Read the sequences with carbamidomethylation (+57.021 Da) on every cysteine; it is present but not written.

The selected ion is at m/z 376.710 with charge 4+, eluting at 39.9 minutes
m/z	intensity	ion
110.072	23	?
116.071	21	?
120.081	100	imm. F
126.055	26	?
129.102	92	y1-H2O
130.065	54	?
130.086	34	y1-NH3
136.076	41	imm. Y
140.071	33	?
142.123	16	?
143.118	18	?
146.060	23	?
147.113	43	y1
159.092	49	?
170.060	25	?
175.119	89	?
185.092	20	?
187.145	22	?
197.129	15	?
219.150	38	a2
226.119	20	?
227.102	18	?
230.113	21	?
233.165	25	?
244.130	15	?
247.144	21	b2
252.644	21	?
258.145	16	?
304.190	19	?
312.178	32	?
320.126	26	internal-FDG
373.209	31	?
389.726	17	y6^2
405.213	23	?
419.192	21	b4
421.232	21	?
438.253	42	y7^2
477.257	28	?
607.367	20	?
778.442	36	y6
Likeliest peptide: VFDGIPPPYDKKK, probability 90%
PTMs: none | Calculated mass: 1502.8133 Da | Explained intensity: 41% | Bond coverage: 5 of 12 | Observed mass: 1502.811 Da

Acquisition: Source organism: Homo sapiens. Experimental condition: material: colon tissue; method: LC-MS/MS, Q Exactive HF. The peptides result from digestion with trypsin. How were the ions fragmented? By HCD.